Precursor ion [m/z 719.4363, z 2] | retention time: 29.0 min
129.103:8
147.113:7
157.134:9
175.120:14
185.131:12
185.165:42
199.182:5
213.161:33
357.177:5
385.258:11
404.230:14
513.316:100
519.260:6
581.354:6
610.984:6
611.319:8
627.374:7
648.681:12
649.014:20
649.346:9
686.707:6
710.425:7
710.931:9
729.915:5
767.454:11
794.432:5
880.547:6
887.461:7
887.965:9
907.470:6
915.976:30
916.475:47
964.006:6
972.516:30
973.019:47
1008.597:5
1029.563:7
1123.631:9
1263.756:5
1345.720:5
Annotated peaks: 175.120 is y1+; 385.258 is y3+; 513.316 is y10++; 627.374 is y12++; 185.131 is b2+; 1263.756 is b13+; 581.354 is y5-NH3+; 767.454 is y7-NH3+; 880.547 is y8-NH3+; 1008.597 is y10-NH3+; 1123.631 is y11-NH3+; 157.134 is a2+; 710.425 is precursor-H2O++; 710.931 is precursor-NH3++; 357.177 is LDGA internal
Putative peptide: ALLDGALSVGRPLR (fairly confident, 90%)
Elemental formula: C63H112N20O18 | Monoisotopic mass: 1436.8463 Da | Intensity explained: 36% | Backbone bonds with an ion: 4 of 13 | Protein: Glucose-6-phosphate isomerase (pgi, Q725H4) | Protein's organism: Nitratidesulfovibrio vulgaris

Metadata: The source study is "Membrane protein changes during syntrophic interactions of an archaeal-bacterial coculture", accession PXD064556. Species in the dataset: Nitratidesulfovibrio vulgaris str. Hildenborough and Methanococcus maripaludis S2. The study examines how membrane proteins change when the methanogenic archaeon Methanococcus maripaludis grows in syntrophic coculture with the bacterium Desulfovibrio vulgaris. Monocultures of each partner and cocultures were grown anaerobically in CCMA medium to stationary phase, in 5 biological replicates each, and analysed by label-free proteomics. Conditions of this sample: material: whole cells; medium: CCMA medium, anaerobic, 37 °C; time: stationary phase. Proteins were digested with trypsin. Instrument used: Orbitrap Exploris 480. Fragmentation used: HCD.